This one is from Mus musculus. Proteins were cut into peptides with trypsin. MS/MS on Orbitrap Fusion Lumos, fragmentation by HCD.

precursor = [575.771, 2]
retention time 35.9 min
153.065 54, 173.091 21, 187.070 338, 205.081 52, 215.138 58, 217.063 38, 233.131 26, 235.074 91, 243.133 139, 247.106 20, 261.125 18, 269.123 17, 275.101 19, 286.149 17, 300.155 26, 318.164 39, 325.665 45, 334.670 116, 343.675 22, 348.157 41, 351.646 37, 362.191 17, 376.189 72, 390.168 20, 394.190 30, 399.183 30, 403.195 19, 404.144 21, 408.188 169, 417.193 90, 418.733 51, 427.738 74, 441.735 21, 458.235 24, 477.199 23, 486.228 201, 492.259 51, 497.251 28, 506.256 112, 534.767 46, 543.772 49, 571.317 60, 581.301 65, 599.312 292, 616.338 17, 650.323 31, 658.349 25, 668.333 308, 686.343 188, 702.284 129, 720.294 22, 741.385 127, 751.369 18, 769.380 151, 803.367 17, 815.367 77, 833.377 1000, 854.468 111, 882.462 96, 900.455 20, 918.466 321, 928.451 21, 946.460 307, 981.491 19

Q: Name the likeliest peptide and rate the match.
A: ERAEISM(+15.99)LEG
Confidence: near certain, 99%

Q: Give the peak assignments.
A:
mz,ion
833.377,b7
187.070,y2-H2O
918.466,a8
668.333,b6-H2O
946.460,b8
599.312,b5
486.228,b4
686.343,b6
408.188,b7-H2O(2+)
769.380,b7-CH4SO
243.133,internal EI
334.670,b6-H2O(2+)
882.462,b8-CH4SO
235.074,internal SM(+15.99)
417.193,b7(2+)
815.367,b7-H2O
581.301,b5-H2O
571.317,a5
215.138,internal EI-CO
205.081,y2
543.772,precursor-CH4SO(2+)
348.157,internal ISM(+15.99)
318.164,y3
217.063,internal SM(+15.99)-H2O
300.155,y3-H2O
233.131,internal M(+15.99)L-CO
658.349,a6
458.235,a4
477.199,internal EISM(+15.99)
343.675,b6(2+)
928.451,b8-H2O
390.168,internal M(+15.99)LE
261.125,internal M(+15.99)L
269.123,b2-NH3
286.149,b2

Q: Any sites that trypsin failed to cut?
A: missed=1; after R2.

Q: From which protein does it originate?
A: Glutathione S-transferase class-mu 26 kDa isozyme (P08515, Schistosoma japonicum), residues 88 to 97.